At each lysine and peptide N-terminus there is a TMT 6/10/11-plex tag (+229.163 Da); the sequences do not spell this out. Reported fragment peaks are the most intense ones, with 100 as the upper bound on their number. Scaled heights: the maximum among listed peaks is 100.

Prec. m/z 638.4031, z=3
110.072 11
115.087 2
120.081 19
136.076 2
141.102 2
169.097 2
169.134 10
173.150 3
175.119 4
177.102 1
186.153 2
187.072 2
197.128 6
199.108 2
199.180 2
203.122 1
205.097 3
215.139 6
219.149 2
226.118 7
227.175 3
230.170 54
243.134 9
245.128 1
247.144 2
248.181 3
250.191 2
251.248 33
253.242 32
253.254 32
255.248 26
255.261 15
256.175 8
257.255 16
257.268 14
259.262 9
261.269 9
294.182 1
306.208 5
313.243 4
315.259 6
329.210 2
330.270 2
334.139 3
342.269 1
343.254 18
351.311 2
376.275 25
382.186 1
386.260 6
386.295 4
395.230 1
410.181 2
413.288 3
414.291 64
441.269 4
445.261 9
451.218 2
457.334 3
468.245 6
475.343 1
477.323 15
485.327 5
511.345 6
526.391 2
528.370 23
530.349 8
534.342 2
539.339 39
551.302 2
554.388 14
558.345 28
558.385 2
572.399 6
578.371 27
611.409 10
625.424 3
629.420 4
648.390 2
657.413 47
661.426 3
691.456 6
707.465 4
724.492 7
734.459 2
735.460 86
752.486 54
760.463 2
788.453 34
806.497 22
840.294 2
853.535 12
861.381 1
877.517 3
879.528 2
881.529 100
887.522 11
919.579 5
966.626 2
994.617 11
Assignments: 539.339: y2 +KY, 735.460: y4 +PV, 806.497: y5 +A, 919.579: y6 +L, 343.254: b1 +L, 414.291: b2 +A, 511.345: b3 +P, 752.486: b5 +QL, 881.529: b6 +E, 994.617: b7 +I, 315.259: a1, 386.295: a2, 724.492: a5, 853.535: a6, 468.245: int PQLE, 554.388: int PVK, 625.424: int APVK, 136.076: imm. Y, 230.170: intact tag
Matches:
* LAPQLEILAPVKY - 0.99
Modified residues: only the fixed ones
Monoisotopic mass: 1912.1803 Da
Mass error: +3.7 ppm
Matched intensity: 45%
Bonds covered: 9 of 12
Order not shown by the fragments: Q4-L5, P10-V11, K12-Y13

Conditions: The sample comes from Lathyrus oleraceus subsp. oleraceus. The sample: material: seed protein isolate. Cleavage enzyme: trypsin. Instrument for these spectra: Q Exactive.